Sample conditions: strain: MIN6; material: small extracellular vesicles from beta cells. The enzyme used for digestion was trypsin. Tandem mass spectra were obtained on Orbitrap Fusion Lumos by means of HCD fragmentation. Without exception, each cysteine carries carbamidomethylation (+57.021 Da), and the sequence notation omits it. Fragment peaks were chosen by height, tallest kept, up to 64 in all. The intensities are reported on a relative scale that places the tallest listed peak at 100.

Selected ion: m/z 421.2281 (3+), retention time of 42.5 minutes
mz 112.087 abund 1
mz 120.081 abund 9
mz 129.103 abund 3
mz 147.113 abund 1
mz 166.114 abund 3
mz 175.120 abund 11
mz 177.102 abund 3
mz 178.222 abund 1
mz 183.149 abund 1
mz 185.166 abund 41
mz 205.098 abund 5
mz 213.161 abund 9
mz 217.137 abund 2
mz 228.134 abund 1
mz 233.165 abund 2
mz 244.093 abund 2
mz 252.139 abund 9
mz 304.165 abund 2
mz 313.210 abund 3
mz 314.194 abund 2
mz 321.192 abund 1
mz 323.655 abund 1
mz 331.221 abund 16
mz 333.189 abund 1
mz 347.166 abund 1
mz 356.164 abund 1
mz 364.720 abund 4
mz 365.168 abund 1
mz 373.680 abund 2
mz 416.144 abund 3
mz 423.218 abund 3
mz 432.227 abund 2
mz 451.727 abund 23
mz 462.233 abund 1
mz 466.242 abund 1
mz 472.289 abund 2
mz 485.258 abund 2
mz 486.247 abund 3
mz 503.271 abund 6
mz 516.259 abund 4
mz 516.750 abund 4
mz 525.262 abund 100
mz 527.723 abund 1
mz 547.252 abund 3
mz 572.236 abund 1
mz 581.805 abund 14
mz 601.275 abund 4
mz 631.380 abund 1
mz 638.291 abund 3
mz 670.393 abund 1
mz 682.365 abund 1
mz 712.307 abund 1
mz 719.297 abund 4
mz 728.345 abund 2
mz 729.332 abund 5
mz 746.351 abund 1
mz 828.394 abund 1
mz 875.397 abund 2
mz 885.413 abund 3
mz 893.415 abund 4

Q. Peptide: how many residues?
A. It has 11 residues.

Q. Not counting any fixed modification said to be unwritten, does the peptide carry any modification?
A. No modification to report.

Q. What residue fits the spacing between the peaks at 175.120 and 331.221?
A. Gap: 156.101 | Match: arginine (R) | Residue mass: 156.101

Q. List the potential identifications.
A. VIFGVQDGDRR
Chance of being right: 99%

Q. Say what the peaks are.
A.
y9++	525.26
a2	185.17
y8++	451.73
y2	331.22
y10++	581.81
y1	175.12
b2	213.16
y4++	252.14
Imm-F	120.08
y4	503.27
FG internal	205.10
y6-NH3	729.33
y9-NH3++	516.75
y5-NH3	601.28
y9-H2O++	516.26
y8-NH3	885.41
y7++	423.22
QDGD internal	416.14
FG-CO internal	177.10
y2++	166.11
y2-H2O	313.21
y4-NH3	486.25
y4-H2O	485.26
y6++	373.68
FGV internal	304.17
y6-H2O	728.35
y2-NH3	314.19
QD internal	244.09
FGVQ internal	432.23
y6-NH3++	365.17
y6	746.35
y7-NH3	828.39
VQ internal	228.13
Imm-R-NH3	112.09

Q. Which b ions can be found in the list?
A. b2.